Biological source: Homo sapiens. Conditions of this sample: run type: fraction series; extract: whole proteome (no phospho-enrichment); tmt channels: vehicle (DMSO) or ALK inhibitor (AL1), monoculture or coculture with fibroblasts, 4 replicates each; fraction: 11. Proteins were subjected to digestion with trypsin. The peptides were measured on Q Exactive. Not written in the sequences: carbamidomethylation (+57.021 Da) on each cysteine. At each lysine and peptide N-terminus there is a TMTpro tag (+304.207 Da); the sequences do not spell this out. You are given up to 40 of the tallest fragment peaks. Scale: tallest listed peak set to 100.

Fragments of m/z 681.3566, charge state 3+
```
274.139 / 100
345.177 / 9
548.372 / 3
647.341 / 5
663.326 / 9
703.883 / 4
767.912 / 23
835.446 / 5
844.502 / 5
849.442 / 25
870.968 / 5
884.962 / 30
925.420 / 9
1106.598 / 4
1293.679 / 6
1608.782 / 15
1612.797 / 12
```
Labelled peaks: y3 274.139 | y4 345.177 | b3 663.326 | b5 925.420 | b8 1293.679 | b8++ 647.341 | b9++ 703.883 | b10++ 767.912 | b11++ 849.442 | b12++ 884.962
Potential peptides:
1. ENDFDRLVLQYAPSA | 99%
Calculated monoisotopic mass: 2041.0441 Da | Precursor mass error: +1.9 ppm | Bond coverage: 7 of 14 | Protein's organism: Homo sapiens | Neutral mass: 2041.048 Da | Stretches of unproven order: E1-D3, F4-D5, R6-V8, P13-A15